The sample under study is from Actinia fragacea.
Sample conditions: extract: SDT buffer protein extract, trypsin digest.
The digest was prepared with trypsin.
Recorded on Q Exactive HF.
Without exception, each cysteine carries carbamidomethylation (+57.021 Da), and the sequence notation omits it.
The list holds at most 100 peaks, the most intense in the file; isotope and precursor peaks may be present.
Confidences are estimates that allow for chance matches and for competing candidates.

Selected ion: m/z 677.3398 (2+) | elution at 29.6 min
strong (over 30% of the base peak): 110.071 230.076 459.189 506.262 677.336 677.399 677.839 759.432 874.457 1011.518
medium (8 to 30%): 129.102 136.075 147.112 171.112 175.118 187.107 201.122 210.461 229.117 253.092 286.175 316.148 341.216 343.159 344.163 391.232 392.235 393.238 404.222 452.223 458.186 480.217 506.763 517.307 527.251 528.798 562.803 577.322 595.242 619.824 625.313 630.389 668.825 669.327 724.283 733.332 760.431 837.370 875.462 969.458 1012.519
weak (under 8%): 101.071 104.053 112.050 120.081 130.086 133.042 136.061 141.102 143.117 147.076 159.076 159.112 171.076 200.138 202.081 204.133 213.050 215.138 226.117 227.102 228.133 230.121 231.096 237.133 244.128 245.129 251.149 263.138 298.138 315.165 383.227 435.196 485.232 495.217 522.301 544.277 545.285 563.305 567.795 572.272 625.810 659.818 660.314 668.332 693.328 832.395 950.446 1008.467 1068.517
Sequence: DNLHDELIQTR
Confidence in the match: near certain
Formula: C56H92N18O21; Calculated mass: 1352.6684 Da; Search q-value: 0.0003; Protein: Rootletin-like isoform X1 (LOC116290534, A0A6P8HCS5); Protein positions: 890-900; Order not shown by the fragments: Q9-T10
Assigned peaks: y7 874.46, prec++ 677.34, y8++ 506.26, imm(H) 110.07, b2 230.08, y8 1011.52, prec++ isotope 677.84, y6 759.43, y8++ isotope 506.76, y7 isotope 875.46, y5 630.39, y8 isotope 1012.52, prec-NH3++ 668.83, y3 404.22, y1 175.12, y4 517.31, b4 480.22, y9++ 562.80, b3 343.16, b5 595.24, HD internal 253.09, a4 452.22, y10++ 619.82, b6 724.28, y6 isotope 760.43, b7 837.37, prec-NH3++ isotope 669.33, prec-H2O++ 668.33, a2 202.08, y9++ isotope 563.31, b8 950.45, imm(Q) 101.07, b2-NH3 213.05, LHDE internal 495.22, a3 315.17, NL-CO internal 200.14, NL internal 228.13, LH internal 251.15